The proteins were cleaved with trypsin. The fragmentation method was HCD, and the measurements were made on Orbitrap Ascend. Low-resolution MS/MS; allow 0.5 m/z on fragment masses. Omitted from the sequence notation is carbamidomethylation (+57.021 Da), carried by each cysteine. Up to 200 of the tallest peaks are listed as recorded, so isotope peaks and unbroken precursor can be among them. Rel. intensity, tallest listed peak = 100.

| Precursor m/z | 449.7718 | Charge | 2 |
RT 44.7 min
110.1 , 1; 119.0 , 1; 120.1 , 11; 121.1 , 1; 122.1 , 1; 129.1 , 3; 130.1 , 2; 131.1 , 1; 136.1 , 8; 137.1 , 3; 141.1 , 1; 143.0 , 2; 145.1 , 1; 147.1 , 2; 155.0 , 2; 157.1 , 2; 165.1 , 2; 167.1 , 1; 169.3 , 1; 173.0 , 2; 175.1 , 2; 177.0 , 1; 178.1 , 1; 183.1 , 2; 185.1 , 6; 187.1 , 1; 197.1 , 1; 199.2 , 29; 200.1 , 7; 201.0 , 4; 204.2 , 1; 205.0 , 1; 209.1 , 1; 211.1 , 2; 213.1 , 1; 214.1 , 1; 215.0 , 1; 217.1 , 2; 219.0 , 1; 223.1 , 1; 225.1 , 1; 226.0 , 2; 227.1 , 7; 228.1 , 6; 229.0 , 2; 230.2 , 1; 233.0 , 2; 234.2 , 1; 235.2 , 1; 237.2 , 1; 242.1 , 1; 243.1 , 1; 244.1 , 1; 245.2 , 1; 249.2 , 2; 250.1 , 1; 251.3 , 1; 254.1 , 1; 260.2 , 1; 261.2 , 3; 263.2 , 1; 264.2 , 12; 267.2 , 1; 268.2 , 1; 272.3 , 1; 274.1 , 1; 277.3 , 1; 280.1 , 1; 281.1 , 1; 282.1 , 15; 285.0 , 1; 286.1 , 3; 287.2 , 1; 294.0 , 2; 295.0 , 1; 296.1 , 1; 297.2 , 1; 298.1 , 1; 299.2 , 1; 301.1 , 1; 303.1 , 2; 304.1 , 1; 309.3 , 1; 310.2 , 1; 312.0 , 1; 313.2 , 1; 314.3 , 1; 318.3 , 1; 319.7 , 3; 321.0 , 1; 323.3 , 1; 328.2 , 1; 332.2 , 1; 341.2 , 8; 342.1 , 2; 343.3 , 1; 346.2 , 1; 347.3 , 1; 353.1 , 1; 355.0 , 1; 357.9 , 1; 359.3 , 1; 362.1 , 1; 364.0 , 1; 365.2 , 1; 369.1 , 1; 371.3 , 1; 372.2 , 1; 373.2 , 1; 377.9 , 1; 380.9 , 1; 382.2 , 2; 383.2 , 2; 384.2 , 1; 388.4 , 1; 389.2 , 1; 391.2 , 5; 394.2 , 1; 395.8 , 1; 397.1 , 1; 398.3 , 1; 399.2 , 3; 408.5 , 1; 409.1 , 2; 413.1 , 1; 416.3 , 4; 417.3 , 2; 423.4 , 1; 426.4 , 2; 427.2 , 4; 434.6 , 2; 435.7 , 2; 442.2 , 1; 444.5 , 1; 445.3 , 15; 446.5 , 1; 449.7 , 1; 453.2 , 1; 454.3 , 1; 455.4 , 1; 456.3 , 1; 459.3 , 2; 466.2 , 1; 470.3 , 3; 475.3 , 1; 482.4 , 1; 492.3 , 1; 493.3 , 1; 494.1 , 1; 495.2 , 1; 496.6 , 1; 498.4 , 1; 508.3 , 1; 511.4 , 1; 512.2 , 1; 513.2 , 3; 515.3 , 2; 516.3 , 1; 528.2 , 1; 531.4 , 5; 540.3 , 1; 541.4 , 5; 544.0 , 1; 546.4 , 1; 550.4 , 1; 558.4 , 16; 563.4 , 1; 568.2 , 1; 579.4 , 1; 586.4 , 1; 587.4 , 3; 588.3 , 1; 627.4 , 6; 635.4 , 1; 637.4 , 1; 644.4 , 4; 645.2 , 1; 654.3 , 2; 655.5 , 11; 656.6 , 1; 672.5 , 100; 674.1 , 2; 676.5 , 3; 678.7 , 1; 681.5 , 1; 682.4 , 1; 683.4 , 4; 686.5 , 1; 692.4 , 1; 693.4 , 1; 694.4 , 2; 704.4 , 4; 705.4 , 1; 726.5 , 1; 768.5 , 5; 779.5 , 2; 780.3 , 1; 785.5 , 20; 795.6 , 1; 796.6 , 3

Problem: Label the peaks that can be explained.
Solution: y1 +R[Label:13C(6)15N(4)] 185.1 | y2 +P 282.1 | y3 +Y 445.3 | y4 +L 558.4 | y5 +N 672.5 | y6 +L 785.5 | b2 +LL 227.1 | b3 +N 341.2 | y2-H2O 264.2 | y3-H2O 427.2 | y4-NH3 541.4 | y5-NH3 655.5 | y6-NH3 768.5 | a2 199.2 | Imm-Y 136.1 | y5-NH3 isotope 656.6

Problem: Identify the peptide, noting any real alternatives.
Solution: LLNLYPR[Label:13C(6)15N(4)] (99%)

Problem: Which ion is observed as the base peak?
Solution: Peak at m/z 672.5, assigned y5: the last 5 residues (NLYPR), charge 1+.